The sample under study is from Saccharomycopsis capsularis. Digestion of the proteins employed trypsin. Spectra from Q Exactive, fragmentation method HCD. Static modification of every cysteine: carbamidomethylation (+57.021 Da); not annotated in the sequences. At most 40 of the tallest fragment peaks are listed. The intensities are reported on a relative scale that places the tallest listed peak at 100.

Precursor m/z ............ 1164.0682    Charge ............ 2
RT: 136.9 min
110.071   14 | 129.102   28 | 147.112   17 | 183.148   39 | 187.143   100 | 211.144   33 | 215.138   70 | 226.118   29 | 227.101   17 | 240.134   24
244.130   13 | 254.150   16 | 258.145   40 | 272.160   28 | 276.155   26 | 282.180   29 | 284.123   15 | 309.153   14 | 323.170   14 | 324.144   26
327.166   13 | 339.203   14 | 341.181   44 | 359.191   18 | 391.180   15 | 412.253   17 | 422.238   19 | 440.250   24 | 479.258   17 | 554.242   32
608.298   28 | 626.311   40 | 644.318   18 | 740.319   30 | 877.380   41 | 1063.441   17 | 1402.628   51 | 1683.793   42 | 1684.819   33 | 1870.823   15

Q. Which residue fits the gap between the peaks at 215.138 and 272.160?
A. A gap of 57.022 fits glycine (G), residue mass 57.021.

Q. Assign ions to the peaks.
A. 147.112 is y1 +K, 276.155 is y2 +E, 391.180 is y3 +D, 554.242 is y4 +Y, 740.319 is y5 +W, 877.380 is y6 +H, 1063.441 is y7 +W, 1402.628 is y10 +PEL, 1683.793 is y13 +PIA, 215.138 is b2 +TL, 272.160 is b3 +G, 359.191 is b4 +S, 644.318 is b7 +VGE, 129.102 is y1-H2O, 258.145 is y2-H2O, 254.150 is b3-H2O, 341.181 is b4-H2O, 440.250 is b5-H2O, 626.311 is b7-H2O, 187.143 is a2, 183.148 is internal PI-CO, 211.144 is internal PI, 226.118 is internal GSV-H2O, 227.101 is internal EP, 244.130 is internal GSV, 282.180 is internal PIA, 284.123 is internal GEP, 324.144 is internal WH, 110.071 is imm(H)

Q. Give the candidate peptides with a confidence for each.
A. TLGSVGEPIAPELWHWYDEK
Confidence in the match: 99%
Not ruled out: n/a

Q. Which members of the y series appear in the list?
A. y1, y2, y3, y4, y5, y6, y7, y10 and y13.

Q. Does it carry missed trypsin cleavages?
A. None were missed.

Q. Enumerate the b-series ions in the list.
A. b2, b3, b4 and b7.

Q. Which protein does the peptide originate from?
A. Acetyl-coenzyme A synthetase (DASC09_024030, A0AAV5QJX0, Saccharomycopsis crataegensis), residues 396 to 415.